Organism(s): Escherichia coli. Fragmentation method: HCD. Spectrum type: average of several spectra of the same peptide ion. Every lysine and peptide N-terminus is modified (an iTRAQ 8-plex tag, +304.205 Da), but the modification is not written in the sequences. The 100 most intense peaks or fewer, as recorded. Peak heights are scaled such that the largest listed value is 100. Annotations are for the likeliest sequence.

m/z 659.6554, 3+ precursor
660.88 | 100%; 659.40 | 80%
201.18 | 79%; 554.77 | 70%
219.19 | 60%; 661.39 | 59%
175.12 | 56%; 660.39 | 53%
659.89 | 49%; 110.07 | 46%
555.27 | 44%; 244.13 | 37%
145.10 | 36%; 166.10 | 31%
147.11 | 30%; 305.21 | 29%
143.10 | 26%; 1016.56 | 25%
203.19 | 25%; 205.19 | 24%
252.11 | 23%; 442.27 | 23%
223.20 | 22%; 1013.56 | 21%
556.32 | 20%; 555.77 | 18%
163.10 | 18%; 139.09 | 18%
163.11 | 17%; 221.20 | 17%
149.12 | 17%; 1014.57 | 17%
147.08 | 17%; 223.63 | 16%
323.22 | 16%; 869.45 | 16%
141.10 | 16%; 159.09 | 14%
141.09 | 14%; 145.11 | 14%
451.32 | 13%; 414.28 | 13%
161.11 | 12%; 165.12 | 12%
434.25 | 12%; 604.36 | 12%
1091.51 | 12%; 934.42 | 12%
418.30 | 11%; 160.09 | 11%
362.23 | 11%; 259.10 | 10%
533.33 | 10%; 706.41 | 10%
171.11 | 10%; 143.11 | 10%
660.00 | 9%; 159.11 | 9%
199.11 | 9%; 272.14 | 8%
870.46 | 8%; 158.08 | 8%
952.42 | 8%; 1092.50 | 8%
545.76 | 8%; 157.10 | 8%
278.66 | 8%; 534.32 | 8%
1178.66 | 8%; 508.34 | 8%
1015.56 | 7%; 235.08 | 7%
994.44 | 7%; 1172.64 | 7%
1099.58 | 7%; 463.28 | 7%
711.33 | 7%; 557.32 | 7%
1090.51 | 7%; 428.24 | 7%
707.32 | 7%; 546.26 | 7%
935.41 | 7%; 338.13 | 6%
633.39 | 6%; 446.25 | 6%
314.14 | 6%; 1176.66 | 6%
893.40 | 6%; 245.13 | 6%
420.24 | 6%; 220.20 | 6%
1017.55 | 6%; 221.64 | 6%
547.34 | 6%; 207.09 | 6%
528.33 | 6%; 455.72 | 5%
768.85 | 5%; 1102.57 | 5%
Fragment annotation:
110.07	imm(H)
159.09	imm(W)
175.12	y1
221.64	b1^2+
223.63	y3^2+
272.14	y2-18
278.66	b2^2+
305.21	whole tag
314.14	PTD internal
414.28	a1
428.24	y3-18
442.27	b1
446.25	y3
455.72	y6^2+
528.33	a2
545.76	y8-18^2+
546.26	y8-18^2+ isotope
554.77	y8^2+
555.27	y8^2+ isotope
555.77	y8^2+ 2nd isotope
556.32	b2
557.32	b2 isotope
707.32	y5-17
711.33	y11^2+
869.45	b5
870.46	b5 isotope
893.40	y6-17
994.44	y7-17
1090.51	y8-18
Assignment: HNPTDPTWYDRDR
Assignment confidence: high, 99%
Not ruled out: none
PTMs: only the fixed ones
Chemical formula: C79[13C]7H125N26[15N]O27
Cleavages seen: 6 of 12
From protein: Transketolase 2 (tktB, P33570)
Protein's organism: Escherichia coli